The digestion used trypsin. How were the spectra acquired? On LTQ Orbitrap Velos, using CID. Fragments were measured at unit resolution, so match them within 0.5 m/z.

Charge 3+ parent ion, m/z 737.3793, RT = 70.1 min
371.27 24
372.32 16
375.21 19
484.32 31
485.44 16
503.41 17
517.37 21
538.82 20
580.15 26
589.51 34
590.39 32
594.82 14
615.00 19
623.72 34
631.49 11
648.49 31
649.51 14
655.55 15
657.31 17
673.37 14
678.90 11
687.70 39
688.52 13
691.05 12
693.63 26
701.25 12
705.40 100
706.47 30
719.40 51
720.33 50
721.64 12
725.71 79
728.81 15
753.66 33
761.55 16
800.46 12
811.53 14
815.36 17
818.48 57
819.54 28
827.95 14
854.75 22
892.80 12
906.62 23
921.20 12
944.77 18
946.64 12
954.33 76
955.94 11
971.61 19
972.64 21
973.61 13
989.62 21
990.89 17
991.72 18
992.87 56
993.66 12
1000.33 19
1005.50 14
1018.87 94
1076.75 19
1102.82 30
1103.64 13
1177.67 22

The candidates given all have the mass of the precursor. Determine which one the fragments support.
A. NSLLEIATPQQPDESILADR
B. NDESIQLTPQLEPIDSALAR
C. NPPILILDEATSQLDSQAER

C, sequence NPPILILDEATSQLDSQAER. Series b and y, matched ions: 1 for A, 7 for B and 14 for C.

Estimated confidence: 0.99
Annotation:
mz,ion
375.21,y3+
503.41,y4+
517.37,b5-H2O+ or y9++
538.82,b10++
589.51,b11++
590.39,y5+
631.49,b6-NH3+
648.49,b6+
649.51,b6+ isotope
705.40,y6+
706.47,y6+ isotope
725.71,y13++
753.66,b14++
761.55,b7+
800.46,y7-H2O+
818.48,y7+
819.54,y7+ isotope
854.75,b16++
946.64,y8+
954.33,b18++
1000.33,y18++
1018.87,b19++
1076.75,b10+
1177.67,b11+